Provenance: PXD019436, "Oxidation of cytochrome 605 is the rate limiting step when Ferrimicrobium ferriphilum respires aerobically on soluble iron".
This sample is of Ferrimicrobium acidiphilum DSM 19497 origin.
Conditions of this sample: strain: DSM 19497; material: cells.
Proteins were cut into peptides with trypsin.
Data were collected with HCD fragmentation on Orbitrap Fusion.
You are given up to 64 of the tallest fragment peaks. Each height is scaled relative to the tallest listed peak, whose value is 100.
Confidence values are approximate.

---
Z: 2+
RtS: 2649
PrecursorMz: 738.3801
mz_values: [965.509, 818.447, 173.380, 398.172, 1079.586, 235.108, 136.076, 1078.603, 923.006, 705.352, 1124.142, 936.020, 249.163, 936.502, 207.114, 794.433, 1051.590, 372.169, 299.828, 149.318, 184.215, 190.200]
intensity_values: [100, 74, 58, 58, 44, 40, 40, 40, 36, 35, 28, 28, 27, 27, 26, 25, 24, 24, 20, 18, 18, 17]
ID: SFYLFINSLTDR (90%)
Share of listed intensity explained: 51% | Cleavages seen: 5 of 11 | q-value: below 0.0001 | Protein's organism: Ferrimicrobium acidiphilum | Stretches of unproven order: S1-F2, N7-R12
Annotated peaks: immonium Y 136.076; a2 207.114; b2 235.108; b3 398.172; y6 705.352; y7 818.447; y8 965.509; y9 1078.603